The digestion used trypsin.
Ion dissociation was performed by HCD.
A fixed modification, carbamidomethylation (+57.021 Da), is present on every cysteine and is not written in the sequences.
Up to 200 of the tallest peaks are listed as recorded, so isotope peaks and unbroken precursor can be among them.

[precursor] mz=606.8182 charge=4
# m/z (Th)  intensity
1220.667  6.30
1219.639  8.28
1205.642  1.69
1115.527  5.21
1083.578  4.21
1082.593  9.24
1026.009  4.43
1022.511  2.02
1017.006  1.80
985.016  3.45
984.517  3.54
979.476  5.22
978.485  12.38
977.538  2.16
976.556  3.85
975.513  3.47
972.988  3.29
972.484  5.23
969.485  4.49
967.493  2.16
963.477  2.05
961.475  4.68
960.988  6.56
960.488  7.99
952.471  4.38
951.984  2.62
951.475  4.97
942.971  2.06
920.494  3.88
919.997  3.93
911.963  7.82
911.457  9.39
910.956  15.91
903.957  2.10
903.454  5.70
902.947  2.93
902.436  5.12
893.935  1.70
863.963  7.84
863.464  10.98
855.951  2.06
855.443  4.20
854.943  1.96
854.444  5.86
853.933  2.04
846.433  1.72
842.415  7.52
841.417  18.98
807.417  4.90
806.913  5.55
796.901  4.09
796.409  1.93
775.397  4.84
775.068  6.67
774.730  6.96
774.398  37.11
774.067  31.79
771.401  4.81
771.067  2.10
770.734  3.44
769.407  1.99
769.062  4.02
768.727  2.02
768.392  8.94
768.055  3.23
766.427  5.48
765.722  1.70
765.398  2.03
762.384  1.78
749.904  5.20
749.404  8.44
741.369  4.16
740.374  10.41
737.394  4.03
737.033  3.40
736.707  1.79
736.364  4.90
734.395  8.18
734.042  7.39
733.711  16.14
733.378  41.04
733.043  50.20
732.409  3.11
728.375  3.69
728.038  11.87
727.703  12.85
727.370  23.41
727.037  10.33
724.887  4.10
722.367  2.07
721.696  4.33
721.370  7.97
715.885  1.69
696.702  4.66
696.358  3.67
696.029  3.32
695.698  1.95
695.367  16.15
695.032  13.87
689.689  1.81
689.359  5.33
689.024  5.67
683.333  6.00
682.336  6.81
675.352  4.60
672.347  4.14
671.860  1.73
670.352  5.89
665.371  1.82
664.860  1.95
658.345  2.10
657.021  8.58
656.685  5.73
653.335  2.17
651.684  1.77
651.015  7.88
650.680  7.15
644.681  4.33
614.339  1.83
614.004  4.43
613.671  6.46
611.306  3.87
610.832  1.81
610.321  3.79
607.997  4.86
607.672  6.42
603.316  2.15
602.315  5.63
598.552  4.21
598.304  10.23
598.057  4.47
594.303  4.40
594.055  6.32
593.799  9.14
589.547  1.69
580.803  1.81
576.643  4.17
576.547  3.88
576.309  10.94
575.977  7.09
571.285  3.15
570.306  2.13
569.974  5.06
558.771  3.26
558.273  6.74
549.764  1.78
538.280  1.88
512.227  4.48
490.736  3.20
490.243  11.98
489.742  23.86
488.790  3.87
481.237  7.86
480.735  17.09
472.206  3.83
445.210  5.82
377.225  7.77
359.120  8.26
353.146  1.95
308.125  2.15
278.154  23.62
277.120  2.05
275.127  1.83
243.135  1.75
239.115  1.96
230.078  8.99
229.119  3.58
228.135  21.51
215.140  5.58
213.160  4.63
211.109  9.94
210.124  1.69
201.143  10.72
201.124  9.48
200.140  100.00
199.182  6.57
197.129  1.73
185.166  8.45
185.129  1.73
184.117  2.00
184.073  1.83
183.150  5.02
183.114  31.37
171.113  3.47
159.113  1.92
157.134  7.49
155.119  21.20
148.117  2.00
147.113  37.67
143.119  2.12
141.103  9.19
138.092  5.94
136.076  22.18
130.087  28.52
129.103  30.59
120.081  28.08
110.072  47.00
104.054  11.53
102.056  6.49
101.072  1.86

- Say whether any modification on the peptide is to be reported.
  No, none to report.

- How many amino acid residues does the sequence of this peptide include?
  A total of 20 residues.

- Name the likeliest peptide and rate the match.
  NLNDEILDRIIHHTSFEVMK (high, 99%)

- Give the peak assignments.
  y_1 = 147.113 | y_2 = 278.154 | y_3 = 377.225 | y_5 = 653.335 | y_6 = 740.374 | y_7 = 841.417 | y_8 = 978.485 | y_8²⁺ = 489.742 | y_9 = 1115.527 | y_9²⁺ = 558.273 | y_12²⁺ = 749.404 | y_13²⁺ = 806.913 | y_13³⁺ = 538.280 | y_14²⁺ = 863.464 | y_14³⁺ = 575.977 | y_15²⁺ = 919.997 | y_15³⁺ = 613.671 | y_16²⁺ = 984.517 | y_16³⁺ = 656.685 | y_17³⁺ = 695.032 | y_18³⁺ = 733.043 | y_19³⁺ = 770.734 | b_2 = 228.135 | y_1-H2O = 129.103 | y_1-NH3 = 130.087 | y_8-H2O²⁺ = 480.735 | y_9-NH3²⁺ = 549.764 | y_14-H2O²⁺ = 854.444 | y_16-H2O²⁺ = 975.513 | b_2-H2O = 210.124 | b_2-NH3 = 211.109 | b_16-NH3²⁺ = 951.475 | a_2 = 200.140 | precursor-H2O⁴⁺ = 602.315 | LD-CO internal = 201.124 | EI-CO internal = 215.140 | LD internal = 229.119 | ND internal = 230.078 | HT internal = 239.115 | EI internal = 243.135 | HH internal = 275.127 | FE internal = 277.120 | NDE internal = 359.120 | LNDE internal = 472.206 | immonium E = 102.056 | immonium M = 104.054 | immonium H = 110.072 | immonium F = 120.081 | y_1 13C = 148.117 | a_2 13C = 201.143 | y_8-H2O²⁺ 13C = 481.237 | y_8²⁺ 13C = 490.243 | y_9²⁺ 13C = 558.771 | y_14³⁺ 13C = 576.309 | y_14³⁺ 13C2 = 576.643 | y_15³⁺ 13C = 614.004 | y_15³⁺ 13C2 = 614.339 | y_16³⁺ 13C = 657.021 | y_17³⁺ 13C = 695.367 | y_17³⁺ 13C2 = 695.698 | y_17³⁺ 13C3 = 696.029 | y_18³⁺ 13C = 733.378 | y_18³⁺ 13C2 = 733.711 | y_18³⁺ 13C3 = 734.042 | y_12²⁺ 13C = 749.904 | y_19³⁺ 13C = 771.067 | y_19³⁺ 13C2 = 771.401 | y_13²⁺ 13C = 807.417 | y_7 13C = 842.415 | y_14-H2O²⁺ 13C = 854.943 | y_14²⁺ 13C = 863.963 | y_15²⁺ 13C = 920.494 | b_16-NH3²⁺ 13C = 951.984 | y_16²⁺ 13C = 985.016

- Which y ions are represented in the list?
  y1, y2, y3, y5, y6, y7, y8, y9, y12, y13, y14, y15, y16, y17, y18 and y19.

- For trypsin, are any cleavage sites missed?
  The sequence shows 1: after R9.

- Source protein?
  Sulfotransferase 1B1 (SULT1B1, O43704), residues 215 to 234.